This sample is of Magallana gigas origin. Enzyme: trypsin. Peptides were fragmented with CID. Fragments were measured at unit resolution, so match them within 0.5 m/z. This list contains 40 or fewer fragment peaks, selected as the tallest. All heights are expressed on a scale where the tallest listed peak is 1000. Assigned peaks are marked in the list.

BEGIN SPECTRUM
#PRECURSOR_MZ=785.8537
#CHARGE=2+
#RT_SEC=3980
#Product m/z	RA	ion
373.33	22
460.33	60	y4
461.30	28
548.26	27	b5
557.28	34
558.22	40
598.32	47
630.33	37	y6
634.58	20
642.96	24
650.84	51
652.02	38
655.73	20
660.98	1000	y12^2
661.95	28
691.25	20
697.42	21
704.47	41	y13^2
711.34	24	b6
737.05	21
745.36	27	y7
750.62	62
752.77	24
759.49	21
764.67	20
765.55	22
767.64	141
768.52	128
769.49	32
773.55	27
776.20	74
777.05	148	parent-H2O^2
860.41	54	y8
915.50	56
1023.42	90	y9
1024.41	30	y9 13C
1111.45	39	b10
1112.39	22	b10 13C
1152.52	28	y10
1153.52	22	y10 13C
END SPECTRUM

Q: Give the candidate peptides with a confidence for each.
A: {"YSPAEYDDGISTPR": 0.99}

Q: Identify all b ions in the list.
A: b5, b6 and b10.

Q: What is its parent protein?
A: Uncharacterized protein (A0A8W8MFL7), residues 140 to 153 (not unique: other genes encoding it, 3).

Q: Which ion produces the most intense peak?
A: m/z 660.98 = y12^2; the last 12 residues (PAEYDDGISTPR), charge 2+.